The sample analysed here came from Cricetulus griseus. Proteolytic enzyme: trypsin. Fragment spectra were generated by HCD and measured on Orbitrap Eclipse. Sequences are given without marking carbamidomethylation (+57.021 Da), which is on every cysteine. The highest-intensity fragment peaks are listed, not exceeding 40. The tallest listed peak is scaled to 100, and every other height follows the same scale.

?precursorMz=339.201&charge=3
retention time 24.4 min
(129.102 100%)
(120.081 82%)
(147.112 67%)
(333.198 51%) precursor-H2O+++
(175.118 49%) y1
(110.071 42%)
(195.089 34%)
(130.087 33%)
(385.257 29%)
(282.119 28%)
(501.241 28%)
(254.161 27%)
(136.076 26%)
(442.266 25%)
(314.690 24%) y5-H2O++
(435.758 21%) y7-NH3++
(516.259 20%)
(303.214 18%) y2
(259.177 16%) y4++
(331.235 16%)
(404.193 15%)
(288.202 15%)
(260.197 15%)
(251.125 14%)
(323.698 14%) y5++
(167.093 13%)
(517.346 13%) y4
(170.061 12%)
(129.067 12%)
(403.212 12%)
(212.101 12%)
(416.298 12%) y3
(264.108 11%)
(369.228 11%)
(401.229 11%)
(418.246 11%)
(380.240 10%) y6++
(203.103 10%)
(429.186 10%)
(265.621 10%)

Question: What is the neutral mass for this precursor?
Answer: From (m/z − 1.00728) × 3 we get 1014.581 Da.

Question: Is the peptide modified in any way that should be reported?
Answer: No, none to report.

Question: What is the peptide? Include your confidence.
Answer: QQLETLKR, probability 0.99